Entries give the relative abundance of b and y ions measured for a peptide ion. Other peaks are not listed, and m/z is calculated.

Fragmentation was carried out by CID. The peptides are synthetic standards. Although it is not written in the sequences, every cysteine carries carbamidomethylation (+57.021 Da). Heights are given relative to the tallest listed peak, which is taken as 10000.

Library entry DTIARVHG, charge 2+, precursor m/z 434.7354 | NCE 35
213.098;1700 = y2
217.082;1600 = b2
270.156;300 = y5(2+)
312.167;2700 = y3
326.698;5200 = y6(2+)
330.166;600 = b3
377.222;4399 = y7(2+)
397.219;10000 = b7(2+)
401.203;300 = b4
468.268;1200 = y4
539.305;7100 = y5
557.304;1100 = b5
652.389;3999 = y6
656.373;2500 = b6

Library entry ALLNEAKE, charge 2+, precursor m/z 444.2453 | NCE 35
148.060;1100 = y1
185.128;3401 = b2
276.155;1000 = y2
298.213;1300 = b3
347.193;1300 = y3
352.185;2400 = y6(2+)
370.719;600 = b7(2+)
408.727;500 = y7(2+)
412.255;800 = b4
476.235;1000 = y4
541.298;800 = b5
590.278;4700 = y5
612.335;1300 = b6
703.362;10000 = y6
740.430;2500 = b7
816.446;200 = y7

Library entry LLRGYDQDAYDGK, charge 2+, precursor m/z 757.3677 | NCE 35
319.161;1700 = y3
383.277;700 = b3
440.298;100 = b4
481.241;200 = b8(2+)
482.225;1400 = y4
516.759;100 = b9(2+)
553.262;5498 = y5
603.361;600 = b5
644.284;600 = y11(2+)
655.804;100 = b11(2+)
668.289;800 = y6
684.315;100 = b12(2+)
700.826;300 = y12(2+)
718.388;10000 = b6
796.347;3201 = y7
846.447;1100 = b7
911.374;600 = y8
961.474;8799 = b8
1032.511;3201 = b9
1074.438;200 = y9
1131.459;1100 = y10
1195.574;3501 = b10
1287.560;100 = y11
1310.601;9102 = b11
1367.623;1400 = b12